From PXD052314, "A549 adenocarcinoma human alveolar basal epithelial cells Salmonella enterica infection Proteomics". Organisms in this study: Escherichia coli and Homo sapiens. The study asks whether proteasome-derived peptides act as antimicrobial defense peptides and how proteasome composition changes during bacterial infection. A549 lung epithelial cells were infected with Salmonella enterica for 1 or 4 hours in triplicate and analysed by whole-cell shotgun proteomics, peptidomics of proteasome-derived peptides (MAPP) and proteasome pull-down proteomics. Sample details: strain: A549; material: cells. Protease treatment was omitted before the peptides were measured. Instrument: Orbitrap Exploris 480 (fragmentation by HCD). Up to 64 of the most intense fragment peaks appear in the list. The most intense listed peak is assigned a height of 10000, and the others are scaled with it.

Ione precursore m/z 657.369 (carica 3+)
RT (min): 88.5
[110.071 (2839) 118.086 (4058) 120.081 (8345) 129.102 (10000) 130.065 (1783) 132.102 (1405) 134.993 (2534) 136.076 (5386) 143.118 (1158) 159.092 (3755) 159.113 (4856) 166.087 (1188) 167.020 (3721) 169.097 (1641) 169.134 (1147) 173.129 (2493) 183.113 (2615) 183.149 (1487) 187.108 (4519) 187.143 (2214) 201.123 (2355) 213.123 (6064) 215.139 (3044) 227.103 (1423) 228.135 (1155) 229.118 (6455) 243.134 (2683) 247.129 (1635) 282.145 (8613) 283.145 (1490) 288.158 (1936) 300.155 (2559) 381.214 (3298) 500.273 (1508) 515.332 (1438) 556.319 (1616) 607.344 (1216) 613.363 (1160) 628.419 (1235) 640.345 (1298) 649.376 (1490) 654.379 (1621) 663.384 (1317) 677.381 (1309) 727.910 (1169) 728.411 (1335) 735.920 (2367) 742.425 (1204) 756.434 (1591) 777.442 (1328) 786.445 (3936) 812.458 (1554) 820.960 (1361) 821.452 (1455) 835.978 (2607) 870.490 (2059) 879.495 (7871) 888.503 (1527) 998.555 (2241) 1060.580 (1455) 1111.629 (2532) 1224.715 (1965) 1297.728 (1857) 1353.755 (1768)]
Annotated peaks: 118.086 is y1 +V; 247.129 is y2 +E; 735.920 is y12 2+; 786.445 is y13 2+ +T; 835.978 is y14 2+ +V; 879.495 is y15 2+ +S; 213.123 is b2 +(ac)-AV; 300.155 is b3 +S; 500.273 is b5 +VT; 229.118 is y2-H2O; 777.442 is y13-H2O 2+; 870.490 is y15-H2O 2+; 282.145 is b3-H2O; 381.214 is b4-H2O; 288.158 is internal SVT; 159.092 is immonium W
ID: (ac)-AVSVTPIRDTKWLTLEV - fairly confident, 90%
Modifications: acetylation on the N-terminus
Calculated mass: 1969.0884 Da
Protein's organism: Homo sapiens
Order not fixed by the main ion series: A1-V2, P6-L15